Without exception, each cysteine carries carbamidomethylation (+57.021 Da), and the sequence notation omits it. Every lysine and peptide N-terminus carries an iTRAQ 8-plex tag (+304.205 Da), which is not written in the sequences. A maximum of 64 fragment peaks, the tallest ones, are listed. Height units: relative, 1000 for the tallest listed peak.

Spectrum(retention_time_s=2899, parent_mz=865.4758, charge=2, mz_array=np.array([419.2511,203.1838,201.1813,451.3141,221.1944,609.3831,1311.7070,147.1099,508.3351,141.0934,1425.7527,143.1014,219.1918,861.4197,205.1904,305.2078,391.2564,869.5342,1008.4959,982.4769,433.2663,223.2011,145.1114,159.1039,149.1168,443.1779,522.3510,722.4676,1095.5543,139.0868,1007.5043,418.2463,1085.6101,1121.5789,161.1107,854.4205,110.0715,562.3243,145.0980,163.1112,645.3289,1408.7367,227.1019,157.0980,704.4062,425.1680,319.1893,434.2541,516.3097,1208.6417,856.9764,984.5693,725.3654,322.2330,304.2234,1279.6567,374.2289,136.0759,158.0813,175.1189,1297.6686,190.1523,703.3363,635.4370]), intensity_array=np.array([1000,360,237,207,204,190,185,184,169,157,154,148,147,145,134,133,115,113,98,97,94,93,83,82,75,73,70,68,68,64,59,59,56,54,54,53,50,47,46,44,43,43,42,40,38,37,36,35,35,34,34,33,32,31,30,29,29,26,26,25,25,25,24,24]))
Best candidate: NPETDFLTGK (99%)
Elemental formula: C63[13C]14H124N18[15N]2O24; Precursor error: -7.9 ppm; Explained intensity: 42%; Backbone bonds with an ion: 9 of 9; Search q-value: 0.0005; Observed mass: 1728.937 Da
Fragment annotation: internal PE at 227.10, a1 at 391.26, b1 at 419.25, internal PETD at 443.18, y1 at 451.31, y2 at 508.34, b2 at 516.31, y3 at 609.38, y4 at 722.47, prec-NH3²⁺ at 856.98, b5 at 861.42, y5 at 869.53, y6 at 984.57, b6 at 1008.50, y7 at 1085.61, b7 at 1121.58, b9 at 1279.66, y9 at 1311.71

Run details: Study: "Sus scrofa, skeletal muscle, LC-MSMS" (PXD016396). The sample analysed here came from Sus scrofa domesticus. Recorded for this sample: run type: fraction series; strain: Duroc x Landrace x Large White crossbred; material: longissimus dorsi skeletal muscle; multiplexed diets: control (1.31% lysine), lysine deficiency (0.83% lysine), lysine rescue, pooled reference; fraction: 10. The protease used was trypsin. Recorded with HCD fragmentation (instrument: Orbitrap Fusion).